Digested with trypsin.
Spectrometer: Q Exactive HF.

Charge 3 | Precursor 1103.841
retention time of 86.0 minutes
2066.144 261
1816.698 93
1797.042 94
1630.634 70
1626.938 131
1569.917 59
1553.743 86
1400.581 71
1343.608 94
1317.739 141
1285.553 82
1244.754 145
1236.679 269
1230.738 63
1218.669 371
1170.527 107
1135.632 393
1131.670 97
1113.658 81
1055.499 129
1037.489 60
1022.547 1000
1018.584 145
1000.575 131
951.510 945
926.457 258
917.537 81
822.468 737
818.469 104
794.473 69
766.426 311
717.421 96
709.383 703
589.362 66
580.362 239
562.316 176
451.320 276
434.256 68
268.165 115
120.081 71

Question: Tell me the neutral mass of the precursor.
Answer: Using (m/z − 1.00728) × 3, the mass is 3308.501 Da.

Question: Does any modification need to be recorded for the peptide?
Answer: Yes, it bears a TMTpro tag on the N-terminus, carbamidomethylation on C20 and a TMTpro tag on K24.

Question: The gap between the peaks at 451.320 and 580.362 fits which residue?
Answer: The gap is 129.042, which matches glutamate (E), residue mass 129.043.

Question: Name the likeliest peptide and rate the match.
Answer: [TMTpro]-EQFIEAITVSAGEDDDDDEC[Carbamidomethyl]GEEK[TMTpro]
Est. probability: 99%
Close rivals: nothing close

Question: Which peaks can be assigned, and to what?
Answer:
120.081	immonium F
434.256	b1
451.320	y1
562.316	b2
580.362	y2
709.383	b3
766.426	y4
794.473	a4
822.468	b4
926.457	y5
951.510	b5
1022.547	b6
1037.489	y6-H2O
1055.499	y6
1135.632	b7
1170.527	y7
1218.669	b8-H2O
1236.679	b8
1285.553	y8
1317.739	b9-H2O
1400.581	y9
1630.634	y11
1816.698	y13